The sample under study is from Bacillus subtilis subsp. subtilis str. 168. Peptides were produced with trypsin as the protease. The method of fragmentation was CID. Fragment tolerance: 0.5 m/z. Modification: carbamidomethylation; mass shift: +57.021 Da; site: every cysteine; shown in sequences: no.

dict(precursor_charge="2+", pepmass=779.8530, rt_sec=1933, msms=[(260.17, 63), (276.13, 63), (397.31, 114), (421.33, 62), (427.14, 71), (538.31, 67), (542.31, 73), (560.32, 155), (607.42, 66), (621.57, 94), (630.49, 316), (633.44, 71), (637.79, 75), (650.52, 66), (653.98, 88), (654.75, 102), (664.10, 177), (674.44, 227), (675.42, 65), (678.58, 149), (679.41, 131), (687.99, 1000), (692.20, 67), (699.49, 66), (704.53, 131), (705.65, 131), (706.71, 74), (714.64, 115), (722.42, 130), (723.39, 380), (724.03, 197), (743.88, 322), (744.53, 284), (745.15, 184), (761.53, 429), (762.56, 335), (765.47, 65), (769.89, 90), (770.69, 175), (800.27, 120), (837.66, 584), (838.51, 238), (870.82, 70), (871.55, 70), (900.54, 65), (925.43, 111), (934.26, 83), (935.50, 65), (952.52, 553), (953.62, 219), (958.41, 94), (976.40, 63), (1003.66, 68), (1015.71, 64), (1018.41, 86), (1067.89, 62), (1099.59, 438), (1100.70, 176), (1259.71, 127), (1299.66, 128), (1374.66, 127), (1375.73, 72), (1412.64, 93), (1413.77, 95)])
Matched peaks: 260.17 (y2), 397.31 (y3), 560.32 (y4), 674.44 (y5), 837.66 (y6), 952.52 (y7), 1099.59 (y8), 1259.71 (y9), 630.49 (y9(2+)), 1374.66 (y10), 687.99 (y10(2+)), 723.39 (y11(2+)), 607.42 (b5), 722.42 (b6), 1299.66 (b10), 650.52 (b10(2+)), 1412.64 (b11), 542.31 (y4-H2O), 621.57 (y9-H2O(2+)), 770.69 (parent-H2O(2+)), 675.42 (y5 13C), 838.51 (y6 13C), 953.62 (y7 13C), 1100.70 (y8 13C), 1375.73 (y10 13C), 1413.77 (b11 13C)
Rank 1: IADCFDYNYHLK (near certain)
Modifications: only the fixed ones | Matched intensity: 56% | Bonds covered: 11 of 11 | Protein match: Adenylosuccinate lyase (purB, P12047) | Residues: 408-419 | Protein's organism: Bacillus subtilis